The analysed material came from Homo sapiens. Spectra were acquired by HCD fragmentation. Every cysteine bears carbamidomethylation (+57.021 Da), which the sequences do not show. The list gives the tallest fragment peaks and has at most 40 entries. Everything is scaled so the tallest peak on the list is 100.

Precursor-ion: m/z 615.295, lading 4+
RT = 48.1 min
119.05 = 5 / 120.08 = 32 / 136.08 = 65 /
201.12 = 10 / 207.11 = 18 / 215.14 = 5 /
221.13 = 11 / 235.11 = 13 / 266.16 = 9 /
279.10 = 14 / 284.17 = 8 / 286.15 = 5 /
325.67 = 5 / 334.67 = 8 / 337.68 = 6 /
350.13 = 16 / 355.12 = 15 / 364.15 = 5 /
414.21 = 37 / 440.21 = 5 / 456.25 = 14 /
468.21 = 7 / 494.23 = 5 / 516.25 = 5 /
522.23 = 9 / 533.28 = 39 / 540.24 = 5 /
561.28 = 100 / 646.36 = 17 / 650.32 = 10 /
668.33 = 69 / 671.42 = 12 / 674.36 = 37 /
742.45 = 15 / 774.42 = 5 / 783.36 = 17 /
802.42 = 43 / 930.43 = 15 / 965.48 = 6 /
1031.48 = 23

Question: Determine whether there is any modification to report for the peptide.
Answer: None.

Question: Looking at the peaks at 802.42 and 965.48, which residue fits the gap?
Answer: The difference is 163.06, which corresponds to tyrosine (Y), residue mass 163.06.

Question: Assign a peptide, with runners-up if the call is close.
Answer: REQFLQYAYDITFDPDTAHK (high)

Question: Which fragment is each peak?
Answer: 284.17 is y2+, 456.25 is y4+, 668.33 is y6+, 334.67 is y6++, 783.36 is y7+, 930.43 is y8+, 1031.48 is y9+, 286.15 is b2+, 414.21 is b3+, 561.28 is b4+, 674.36 is b5+, 337.68 is b5++, 802.42 is b6+, 965.48 is b7+, 266.16 is y2-H2O+, 650.32 is y6-H2O+, 325.67 is y6-H2O++, 533.28 is a4+, 646.36 is a5+, 774.42 is a6+, 207.11 is int. YA-CO, 215.14 is int. IT, 235.11 is int. YA, 279.10 is int. YD, 350.13 is int. AYD, 364.15 is int. TFD, 522.23 is int. PDTAH, 120.08 is immonium F, 136.08 is immonium Y

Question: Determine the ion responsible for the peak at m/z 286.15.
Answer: The signal at m/z 286.15 corresponds to b2+, namely the first 2 residues (RE), charge 1+.

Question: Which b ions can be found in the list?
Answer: b2, b3, b4, b5, b6 and b7.